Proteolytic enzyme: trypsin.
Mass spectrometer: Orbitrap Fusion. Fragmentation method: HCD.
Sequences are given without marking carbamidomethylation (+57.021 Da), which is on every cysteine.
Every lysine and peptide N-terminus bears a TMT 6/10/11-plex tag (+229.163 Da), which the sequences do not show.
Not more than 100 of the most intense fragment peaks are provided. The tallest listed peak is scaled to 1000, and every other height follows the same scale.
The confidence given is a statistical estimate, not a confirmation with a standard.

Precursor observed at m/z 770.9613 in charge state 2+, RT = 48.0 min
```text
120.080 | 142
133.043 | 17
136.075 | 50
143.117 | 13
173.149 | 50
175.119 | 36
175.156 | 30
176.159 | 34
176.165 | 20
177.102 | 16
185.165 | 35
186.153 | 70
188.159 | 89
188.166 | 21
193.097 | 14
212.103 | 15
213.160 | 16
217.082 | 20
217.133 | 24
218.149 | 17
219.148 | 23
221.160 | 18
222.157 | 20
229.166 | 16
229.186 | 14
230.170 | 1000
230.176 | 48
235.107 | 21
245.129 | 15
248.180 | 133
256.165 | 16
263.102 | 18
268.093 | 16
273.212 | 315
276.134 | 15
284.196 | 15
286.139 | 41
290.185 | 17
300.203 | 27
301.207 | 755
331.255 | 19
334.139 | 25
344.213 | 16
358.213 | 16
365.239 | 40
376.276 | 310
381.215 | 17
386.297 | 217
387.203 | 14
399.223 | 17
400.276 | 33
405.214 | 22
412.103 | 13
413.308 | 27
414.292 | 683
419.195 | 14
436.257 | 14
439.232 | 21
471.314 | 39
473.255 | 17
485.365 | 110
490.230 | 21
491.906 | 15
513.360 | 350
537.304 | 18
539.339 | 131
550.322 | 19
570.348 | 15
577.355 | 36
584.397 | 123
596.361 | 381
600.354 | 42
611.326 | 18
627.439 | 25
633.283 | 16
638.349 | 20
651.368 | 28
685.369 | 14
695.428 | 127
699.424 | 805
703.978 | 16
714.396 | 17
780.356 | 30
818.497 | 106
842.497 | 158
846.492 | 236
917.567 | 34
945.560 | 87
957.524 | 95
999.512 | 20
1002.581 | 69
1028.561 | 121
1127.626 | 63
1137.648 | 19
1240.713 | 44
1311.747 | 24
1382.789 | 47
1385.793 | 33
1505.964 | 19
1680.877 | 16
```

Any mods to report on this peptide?
No modifications to list.

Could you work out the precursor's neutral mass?
Subtract 1.00728 from the m/z and multiply the result by 2: 1539.908 Da.

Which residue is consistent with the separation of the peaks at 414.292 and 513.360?
Taking the difference yields 99.068, in agreement with valine (V), residue mass 99.068.

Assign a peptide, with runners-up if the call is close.
ALVADFVGYK
Certainty: 0.99

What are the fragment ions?
230.170 (cleaved tag) | 699.424 (b5+) | 301.207 (b1+) | 414.292 (b2+) | 596.361 (y3+) | 513.360 (b3+) | 273.212 (a1+) | 376.276 (y1+) | 846.492 (b6+) | 386.297 (a2+) | 842.497 (y5+) | 120.080 (immonium F) | 539.339 (y2+) | 695.428 (y4+) | 584.397 (b4+) | 1028.561 (y7+) | 485.365 (a3+) | 818.497 (a6+) | 957.524 (y6+) | 945.560 (b7+) | 1002.581 (b8+) | 1127.626 (y8+) | 136.075 (immonium Y) | 1240.713 (y9+) | 286.139 (internal VAD) | 185.165 (internal LV-CO) | 917.567 (a7+) | 334.139 (internal ADF) | 235.107 (internal DF-CO) | 263.102 (internal DF) | 399.223 (internal LVAD) | 213.160 (internal LV) | 284.196 (internal LVA) | 419.195 (internal DFVG)

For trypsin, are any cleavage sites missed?
No.